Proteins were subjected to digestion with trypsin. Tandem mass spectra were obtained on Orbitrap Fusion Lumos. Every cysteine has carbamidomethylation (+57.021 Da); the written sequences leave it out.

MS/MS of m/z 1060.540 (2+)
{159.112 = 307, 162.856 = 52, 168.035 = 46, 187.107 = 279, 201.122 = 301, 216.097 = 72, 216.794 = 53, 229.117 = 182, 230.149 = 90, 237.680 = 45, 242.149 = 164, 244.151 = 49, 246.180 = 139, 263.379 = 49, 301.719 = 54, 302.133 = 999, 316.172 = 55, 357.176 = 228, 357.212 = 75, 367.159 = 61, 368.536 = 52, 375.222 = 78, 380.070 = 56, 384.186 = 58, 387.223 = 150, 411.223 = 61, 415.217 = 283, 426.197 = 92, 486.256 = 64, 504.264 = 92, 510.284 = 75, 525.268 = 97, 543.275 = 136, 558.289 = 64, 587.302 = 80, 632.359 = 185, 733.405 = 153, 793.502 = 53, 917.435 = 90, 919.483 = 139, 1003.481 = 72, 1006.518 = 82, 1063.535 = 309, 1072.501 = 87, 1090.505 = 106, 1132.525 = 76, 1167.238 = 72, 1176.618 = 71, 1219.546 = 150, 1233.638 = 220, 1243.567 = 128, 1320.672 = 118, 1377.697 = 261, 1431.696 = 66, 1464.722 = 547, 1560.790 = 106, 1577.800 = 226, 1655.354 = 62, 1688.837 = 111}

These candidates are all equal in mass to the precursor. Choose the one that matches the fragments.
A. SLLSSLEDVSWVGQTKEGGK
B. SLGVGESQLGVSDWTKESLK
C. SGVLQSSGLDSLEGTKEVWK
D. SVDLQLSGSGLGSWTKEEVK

Answer: D

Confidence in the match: 0.99
Fragment annotation: 159.112 is a2 | 187.107 is b2 | 201.122 is int LS | 229.117 is int DL | 230.149 is int TK | 242.149 is int LQ | 246.180 is y2 | 302.133 is b3 | 357.176 is int DLQ | 357.212 is y3-18 | 375.222 is y3 | 387.223 is a4 | 415.217 is b4 | 486.256 is y4-18 | 504.264 is y4 | 525.268 is b5-18 | 543.275 is b5 | 632.359 is y5 | 733.405 is y6 | 919.483 is y7 | 1006.518 is y8 | 1063.535 is y9 | 1176.618 is y10 | 1233.638 is y11 | 1320.672 is y12 | 1377.697 is y13 | 1464.722 is y14 | 1560.790 is y15-17 | 1577.800 is y15 | 1688.837 is y16-17